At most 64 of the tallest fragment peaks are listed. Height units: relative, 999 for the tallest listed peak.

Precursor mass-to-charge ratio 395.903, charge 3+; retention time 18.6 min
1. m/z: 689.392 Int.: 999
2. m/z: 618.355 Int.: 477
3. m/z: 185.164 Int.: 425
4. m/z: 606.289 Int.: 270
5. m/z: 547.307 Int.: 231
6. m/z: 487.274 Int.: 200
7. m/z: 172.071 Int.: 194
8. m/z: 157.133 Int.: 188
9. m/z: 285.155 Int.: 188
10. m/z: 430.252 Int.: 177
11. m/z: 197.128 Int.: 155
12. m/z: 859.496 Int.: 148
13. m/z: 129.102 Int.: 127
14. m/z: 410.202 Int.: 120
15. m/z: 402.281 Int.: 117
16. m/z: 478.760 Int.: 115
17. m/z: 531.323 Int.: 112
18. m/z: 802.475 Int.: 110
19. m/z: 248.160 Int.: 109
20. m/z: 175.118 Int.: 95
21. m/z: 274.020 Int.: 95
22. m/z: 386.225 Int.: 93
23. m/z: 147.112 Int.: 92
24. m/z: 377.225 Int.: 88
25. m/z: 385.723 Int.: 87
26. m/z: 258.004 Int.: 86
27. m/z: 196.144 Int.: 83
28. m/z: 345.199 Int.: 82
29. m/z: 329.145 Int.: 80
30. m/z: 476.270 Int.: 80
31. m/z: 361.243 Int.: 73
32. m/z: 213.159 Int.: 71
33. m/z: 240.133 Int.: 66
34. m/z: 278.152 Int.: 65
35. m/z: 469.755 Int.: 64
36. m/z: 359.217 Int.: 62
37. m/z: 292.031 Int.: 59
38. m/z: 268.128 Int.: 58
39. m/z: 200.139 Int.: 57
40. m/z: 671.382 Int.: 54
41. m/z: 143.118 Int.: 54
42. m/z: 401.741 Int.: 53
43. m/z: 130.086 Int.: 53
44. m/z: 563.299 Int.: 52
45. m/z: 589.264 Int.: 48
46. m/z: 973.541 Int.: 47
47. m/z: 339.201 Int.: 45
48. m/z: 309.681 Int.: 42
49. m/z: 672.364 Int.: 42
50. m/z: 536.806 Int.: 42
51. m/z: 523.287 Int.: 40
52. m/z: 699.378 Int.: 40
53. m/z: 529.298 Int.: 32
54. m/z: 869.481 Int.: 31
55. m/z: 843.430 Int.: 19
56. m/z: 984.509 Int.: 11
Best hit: LVNGLASEKVR
Confidence: almost certain
Elemental formula: C51H92N16O16; Theoretical neutral mass: 1184.6877 Da; Share of listed intensity explained: 57%; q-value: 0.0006; Measured neutral mass: 1184.687 Da
What each peak is: y6 689.392, y5 618.355, a2 185.164, y9^2 487.274, internal NG 172.071, internal NGL 285.155, y8^2 430.252, y8 859.496, y3 402.281, y9-NH3^2 478.760, y4 531.323, y7 802.475, y1 175.118, y6^2 345.199, b2 213.159, y6-H2O 671.382, y7^2 401.741, y9 973.541, y5^2 309.681, y6-NH3 672.364, y10^2 536.806

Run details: The sample material stems from Spironucleus salmonicida. Experimental condition: extract: native anti-HA co-immunoprecipitation eluate. The sample was digested using trypsin. For these measurements the instrument was Orbitrap Fusion Lumos.